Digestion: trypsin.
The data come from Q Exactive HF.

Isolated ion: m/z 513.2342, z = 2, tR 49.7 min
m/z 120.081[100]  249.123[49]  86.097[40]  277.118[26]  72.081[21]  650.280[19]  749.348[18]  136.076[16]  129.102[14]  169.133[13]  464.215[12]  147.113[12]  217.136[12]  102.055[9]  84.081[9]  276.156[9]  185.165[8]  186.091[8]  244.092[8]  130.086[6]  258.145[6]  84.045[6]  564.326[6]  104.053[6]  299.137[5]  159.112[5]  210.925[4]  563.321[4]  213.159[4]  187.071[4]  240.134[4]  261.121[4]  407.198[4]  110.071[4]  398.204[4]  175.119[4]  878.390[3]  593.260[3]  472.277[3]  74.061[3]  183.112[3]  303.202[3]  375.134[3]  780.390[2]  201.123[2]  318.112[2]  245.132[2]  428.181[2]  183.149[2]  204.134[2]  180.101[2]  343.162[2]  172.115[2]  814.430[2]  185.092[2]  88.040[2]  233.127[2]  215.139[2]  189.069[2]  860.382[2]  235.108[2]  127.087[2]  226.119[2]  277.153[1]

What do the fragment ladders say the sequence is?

Converting the precursor at m/z 513.2342 (2+) to neutral mass gives 1024.454 Da.

y series, read from the C-terminus, starting from water plus a proton (19.018):
y1 147.113: +128.095 = K
y2 276.156: +129.043 = E
y3 407.198: +131.042 = M
y4 464.215: +57.017 = G
y5 593.260: +129.045 = E
y6 650.280: +57.020 = G
y7 749.348: +99.068 = V
y8 878.390: +129.042 = E
The whole peptide (MH+) lies 147.07 above the last y ion, matching F

Assigned peptide FEVGEGMEK, theoretical mass 1024.454 Da.

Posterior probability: 0.99
Peak identities: 147.11 is y1 | 276.16 is y2 | 407.20 is y3 | 464.22 is y4 | 593.26 is y5 | 650.28 is y6 | 749.35 is y7 | 878.39 is y8 | 277.12 is b2 | 129.10 is y1-18 | 130.09 is y1-17 | 258.15 is y2-18 | 860.38 is y8-18 | 249.12 is a2 | 187.07 is internal GE | 189.07 is internal GM | 244.09 is internal GEG | 318.11 is internal EGM | 343.16 is internal VGEG | 375.13 is internal GEGM | 72.08 is immonium V | 84.05 is immonium E-18 | 84.08 is immonium K-17 | 102.06 is immonium E | 104.05 is immonium M | 120.08 is immonium F